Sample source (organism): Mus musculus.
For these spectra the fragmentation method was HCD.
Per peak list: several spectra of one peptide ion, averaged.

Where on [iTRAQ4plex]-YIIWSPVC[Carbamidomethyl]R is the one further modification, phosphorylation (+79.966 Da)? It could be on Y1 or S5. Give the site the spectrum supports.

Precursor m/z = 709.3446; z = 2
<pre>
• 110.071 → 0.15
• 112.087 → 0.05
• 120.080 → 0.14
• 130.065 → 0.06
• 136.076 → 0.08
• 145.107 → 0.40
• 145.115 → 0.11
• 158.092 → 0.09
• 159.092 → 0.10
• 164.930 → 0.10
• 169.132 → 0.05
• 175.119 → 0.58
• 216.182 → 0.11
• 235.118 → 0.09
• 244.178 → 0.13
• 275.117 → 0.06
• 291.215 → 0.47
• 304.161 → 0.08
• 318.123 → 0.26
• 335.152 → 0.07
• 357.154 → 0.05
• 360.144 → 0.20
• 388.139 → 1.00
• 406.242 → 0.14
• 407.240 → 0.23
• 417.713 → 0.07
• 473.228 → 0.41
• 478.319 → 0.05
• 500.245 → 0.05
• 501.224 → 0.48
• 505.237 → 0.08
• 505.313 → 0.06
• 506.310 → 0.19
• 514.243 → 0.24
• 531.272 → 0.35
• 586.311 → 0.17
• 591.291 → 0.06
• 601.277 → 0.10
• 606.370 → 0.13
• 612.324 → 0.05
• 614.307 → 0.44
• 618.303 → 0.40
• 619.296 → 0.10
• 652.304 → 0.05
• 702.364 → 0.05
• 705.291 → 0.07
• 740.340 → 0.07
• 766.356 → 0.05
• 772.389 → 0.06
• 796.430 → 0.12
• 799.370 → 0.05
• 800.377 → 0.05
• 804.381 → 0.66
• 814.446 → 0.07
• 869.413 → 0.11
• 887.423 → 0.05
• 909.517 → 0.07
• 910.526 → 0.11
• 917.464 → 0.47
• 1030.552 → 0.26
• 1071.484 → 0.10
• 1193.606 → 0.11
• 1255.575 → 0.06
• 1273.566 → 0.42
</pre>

[iTRAQ4plex]-Y[Phospho]IIWSPVC[Carbamidomethyl]R, modified at Y1. Modification at Y1 explains b1 at 388.139, b2 at 501.224 and y6 at 804.381; modification at S5 does not.

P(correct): 99%
Peak assignments: imm(R-NH3) at 112.087, imm(Y) at 136.076, tag ion at 145.107, y1-NH3 at 158.092, imm(W) at 159.092, y1 at 175.119, y2-NH3 at 318.123, y2 at 335.152, internal PVC[Carbamidomethyl] at 357.154, a1 at 360.144, b1 at 388.139, a2 at 473.228, b2 at 501.224, y4-NH3 at 514.243, y4 at 531.272, a3 at 586.311, y5-NH3 at 601.277, b3 at 614.307, y5 at 618.303, y5 M+1 at 619.296, y6 at 804.381, b5-H2O at 869.413, b5 at 887.423, y7 at 917.464, y8 at 1030.552